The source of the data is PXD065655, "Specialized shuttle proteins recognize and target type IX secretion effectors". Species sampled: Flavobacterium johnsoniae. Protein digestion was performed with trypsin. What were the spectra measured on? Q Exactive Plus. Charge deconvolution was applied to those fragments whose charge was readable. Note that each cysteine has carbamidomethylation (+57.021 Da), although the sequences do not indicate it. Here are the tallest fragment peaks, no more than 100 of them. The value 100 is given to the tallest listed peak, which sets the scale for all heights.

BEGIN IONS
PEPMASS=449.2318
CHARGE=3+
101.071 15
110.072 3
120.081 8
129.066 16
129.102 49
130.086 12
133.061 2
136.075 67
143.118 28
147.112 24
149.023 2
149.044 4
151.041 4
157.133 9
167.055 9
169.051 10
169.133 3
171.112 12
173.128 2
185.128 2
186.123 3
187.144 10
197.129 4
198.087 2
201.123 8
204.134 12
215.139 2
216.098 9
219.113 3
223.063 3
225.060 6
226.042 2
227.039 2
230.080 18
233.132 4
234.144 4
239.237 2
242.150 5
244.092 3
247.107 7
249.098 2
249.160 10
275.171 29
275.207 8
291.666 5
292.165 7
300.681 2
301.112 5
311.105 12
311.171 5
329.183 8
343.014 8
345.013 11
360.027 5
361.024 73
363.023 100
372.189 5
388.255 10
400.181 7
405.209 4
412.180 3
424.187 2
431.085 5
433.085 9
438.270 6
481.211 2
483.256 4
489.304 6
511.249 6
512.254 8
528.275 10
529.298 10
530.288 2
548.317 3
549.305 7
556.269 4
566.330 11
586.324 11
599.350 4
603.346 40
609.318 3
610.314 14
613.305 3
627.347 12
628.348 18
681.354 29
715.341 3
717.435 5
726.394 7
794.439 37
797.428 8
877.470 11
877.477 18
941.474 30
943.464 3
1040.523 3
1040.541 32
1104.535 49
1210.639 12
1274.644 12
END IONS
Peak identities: y1 = 147.112, y2 = 275.207, y3 = 438.270, y4 = 566.330, y5 = 681.354, y6 = 794.439, y7 = 941.474, y8 = 1104.535, y9 2+ = 609.318, y10 = 1274.644, b2 = 129.066, b3 = 242.150, b4 = 405.209, y1-H2O = 129.102, y1-NH3 = 130.086, y4-H2O = 548.317, y4-NH3 = 549.305, y7-CH4SO = 877.477, y8-CH4SO = 1040.541, y10-CH4SO = 1210.639, a2 = 101.071, int(LYM[Oxidation]) = 424.187, int(GLYM[Oxidation]) = 481.211, Y immonium = 136.075
What it could be:
1) AGLYM[Oxidation]IDQYKK (high, 99%)
Calculated mass: 1344.6748 Da
Mass error: -0.9 ppm
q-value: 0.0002
Neutral mass: 1344.674 Da
Stretches of unproven order: none